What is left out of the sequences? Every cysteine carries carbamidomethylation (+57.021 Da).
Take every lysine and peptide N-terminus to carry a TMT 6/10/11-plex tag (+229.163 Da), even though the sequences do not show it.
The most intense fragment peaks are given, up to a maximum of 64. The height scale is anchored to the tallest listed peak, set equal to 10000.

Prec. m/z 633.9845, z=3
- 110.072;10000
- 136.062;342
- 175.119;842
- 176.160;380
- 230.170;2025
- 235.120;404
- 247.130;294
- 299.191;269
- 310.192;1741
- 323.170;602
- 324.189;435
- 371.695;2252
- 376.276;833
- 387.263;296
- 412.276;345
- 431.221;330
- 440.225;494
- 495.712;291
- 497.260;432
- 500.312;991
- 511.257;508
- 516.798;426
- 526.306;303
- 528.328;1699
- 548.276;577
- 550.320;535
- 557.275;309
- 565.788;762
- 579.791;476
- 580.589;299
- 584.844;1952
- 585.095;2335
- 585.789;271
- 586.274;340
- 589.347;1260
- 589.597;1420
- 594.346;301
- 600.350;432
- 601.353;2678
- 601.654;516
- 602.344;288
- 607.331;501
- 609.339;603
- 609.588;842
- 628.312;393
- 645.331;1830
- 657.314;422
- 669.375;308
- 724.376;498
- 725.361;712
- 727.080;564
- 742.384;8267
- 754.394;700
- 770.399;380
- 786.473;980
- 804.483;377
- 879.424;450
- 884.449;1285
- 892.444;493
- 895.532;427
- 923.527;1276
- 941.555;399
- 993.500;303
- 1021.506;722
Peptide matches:
  S(+79.97)LFINHHPPGQTSR (prob. 99%)
Formula: C78[13C]4H128N24[15N]O25P
Calculated mass: 1898.9355 Da
Precursor error: -2.0 ppm
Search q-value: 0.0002
From protein: Cyclin-Y (Ccny, Q8BGU5)
Protein's organism: Mus musculus
Measured neutral mass: 1898.932 Da
Explained peaks: y(1) (175.12); y(5) (548.28); y(6) (645.33); y(6)++ (323.17); y(7) (742.38); y(7)++ (371.70); y(8)++ (440.23); b(4) (770.40); b(5) (884.45); b(6) (1021.51); b(6)++ (511.26); b(7)++ (579.79); b(8)++ (628.31); y(7)-H2O (724.38); y(7)-NH3 (725.36); y(8)-H2O++ (431.22); b(2)-H3PO4 (412.28); b(5)-H3PO4 (786.47); b(6)-H3PO4 (923.53); internal-HP (235.12); imm H (110.07); whole tag (230.17)

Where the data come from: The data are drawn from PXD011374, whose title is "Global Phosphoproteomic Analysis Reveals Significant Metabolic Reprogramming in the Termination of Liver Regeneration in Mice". The sample was sourced from Mus musculus. Recorded for this sample: material: liver; extract: phosphopeptides (IMAC enrichment). Proteins were digested with trypsin. Note that the data were acquired on Q Exactive Plus with HCD fragmentation.